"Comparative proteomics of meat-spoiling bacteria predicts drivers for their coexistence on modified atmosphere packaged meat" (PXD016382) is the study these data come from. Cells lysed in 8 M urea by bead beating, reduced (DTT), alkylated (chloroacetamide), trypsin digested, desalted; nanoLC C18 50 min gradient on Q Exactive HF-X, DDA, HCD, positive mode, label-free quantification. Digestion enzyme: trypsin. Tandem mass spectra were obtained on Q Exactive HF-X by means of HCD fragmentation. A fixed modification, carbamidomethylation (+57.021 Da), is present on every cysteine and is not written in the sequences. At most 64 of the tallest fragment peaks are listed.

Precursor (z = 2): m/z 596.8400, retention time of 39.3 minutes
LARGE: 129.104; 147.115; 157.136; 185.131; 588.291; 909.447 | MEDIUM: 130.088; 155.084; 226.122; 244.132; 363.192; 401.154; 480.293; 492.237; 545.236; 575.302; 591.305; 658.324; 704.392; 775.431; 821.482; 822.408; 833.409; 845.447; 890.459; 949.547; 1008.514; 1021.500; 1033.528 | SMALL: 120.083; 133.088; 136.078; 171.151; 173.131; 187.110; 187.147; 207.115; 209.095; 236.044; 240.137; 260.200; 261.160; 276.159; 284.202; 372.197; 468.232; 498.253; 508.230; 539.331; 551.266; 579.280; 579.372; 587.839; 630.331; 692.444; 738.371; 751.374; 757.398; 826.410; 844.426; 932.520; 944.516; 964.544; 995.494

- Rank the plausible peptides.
  DKQEIVGYLK [99%]

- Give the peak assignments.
    129.10 y1-H2O
  130.09 y1-NH3
  136.08 immonium Y
  147.12 y1
  226.12 b2-H2O
  244.13 b2
  260.20 y2
  372.20 b3
  480.29 y4
  539.33 y9(2+)
  587.84 precursor-H2O(2+)
  692.44 y6
  821.48 y7
  932.52 y8-NH3
  949.55 y8
Probably mixed in: ALVSATEM[Oxidation]LNK/2 at m/z 596.82, with b2 185.13, y2 261.16, b3 284.20, y6 751.37, y7 822.41, y8 909.45, y9 1008.51